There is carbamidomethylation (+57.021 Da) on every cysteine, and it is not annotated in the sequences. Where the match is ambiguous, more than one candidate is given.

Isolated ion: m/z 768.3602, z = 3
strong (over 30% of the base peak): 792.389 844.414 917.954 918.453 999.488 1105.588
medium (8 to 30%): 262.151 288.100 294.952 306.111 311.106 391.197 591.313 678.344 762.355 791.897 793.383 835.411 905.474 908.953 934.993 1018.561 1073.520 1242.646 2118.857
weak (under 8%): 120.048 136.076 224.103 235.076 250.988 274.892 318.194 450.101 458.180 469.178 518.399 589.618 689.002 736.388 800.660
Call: ASM(ox)YFSETQHSLINSTVESR
ID confidence: confident, 99%
Modified residues: oxidation on M3
Molecular formula: C97H151N27O36S
Monoisotopic mass: 2302.0536 Da
Protein's organism: Homo sapiens
Interpreted peaks: 262.151 [y2], 391.197 [y3], 591.313 [y5], 678.344 [y6], 792.389 [y7], 905.474 [y8], 1018.561 [y9], 1105.588 [y10], 1242.646 [y11], 736.388 [y13++], 844.414 [y15++], 917.954 [y16++], 999.488 [y17++], 306.111 [b3], 469.178 [b4], 791.897 [y14-H2O++], 835.411 [y15-H2O++], 908.953 [y16-H2O++], 288.100 [b3-H2O], 762.355 [parent-H2O+++], 235.076 [int(SM(ox))], 311.106 [int(M(ox)Y)], 458.180 [int(M(ox)YF)], 136.076 [imm. Y], 918.453 [y16++ 13C]

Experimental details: The sample under study is from Homo sapiens. Digestion: trypsin. Fragmentation used: HCD.